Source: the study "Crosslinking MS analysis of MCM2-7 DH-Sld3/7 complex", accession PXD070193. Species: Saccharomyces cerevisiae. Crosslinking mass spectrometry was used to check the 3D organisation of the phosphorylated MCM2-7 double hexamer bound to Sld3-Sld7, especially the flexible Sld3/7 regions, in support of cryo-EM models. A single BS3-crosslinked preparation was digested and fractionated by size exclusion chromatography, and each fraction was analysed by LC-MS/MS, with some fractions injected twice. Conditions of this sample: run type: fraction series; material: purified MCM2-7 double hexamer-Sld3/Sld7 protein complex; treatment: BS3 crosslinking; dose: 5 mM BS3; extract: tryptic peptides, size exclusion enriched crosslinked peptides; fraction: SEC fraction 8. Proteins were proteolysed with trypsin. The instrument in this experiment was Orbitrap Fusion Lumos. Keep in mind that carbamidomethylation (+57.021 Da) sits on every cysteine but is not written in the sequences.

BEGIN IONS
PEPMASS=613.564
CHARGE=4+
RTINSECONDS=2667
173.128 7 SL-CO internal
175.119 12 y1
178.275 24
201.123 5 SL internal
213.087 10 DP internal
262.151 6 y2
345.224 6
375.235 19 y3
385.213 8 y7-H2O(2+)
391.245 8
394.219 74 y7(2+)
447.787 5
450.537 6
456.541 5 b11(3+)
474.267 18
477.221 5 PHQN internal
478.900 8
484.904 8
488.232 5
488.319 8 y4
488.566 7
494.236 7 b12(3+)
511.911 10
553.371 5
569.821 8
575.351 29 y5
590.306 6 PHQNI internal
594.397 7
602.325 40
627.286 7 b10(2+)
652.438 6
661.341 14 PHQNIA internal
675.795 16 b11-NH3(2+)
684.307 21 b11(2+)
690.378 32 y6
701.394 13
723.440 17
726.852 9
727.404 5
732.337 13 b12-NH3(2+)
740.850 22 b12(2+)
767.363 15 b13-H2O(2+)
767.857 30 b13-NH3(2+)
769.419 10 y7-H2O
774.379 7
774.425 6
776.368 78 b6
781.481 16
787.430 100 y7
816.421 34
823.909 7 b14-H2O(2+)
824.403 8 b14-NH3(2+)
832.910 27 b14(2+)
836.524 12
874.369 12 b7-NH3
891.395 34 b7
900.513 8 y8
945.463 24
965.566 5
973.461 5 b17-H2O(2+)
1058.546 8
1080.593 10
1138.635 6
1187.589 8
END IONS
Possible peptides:
* QYDVNRDPHQNIALPDSLLSR, firm, 99%
Modifications: none
Calculated mass: 2450.2302 Da
Backbone bonds with an ion: 13 of 20
Source protein: DNA replication licensing factor MCM3 (MCM3, P24279)
Residues: 522-542
Organism: Saccharomyces cerevisiae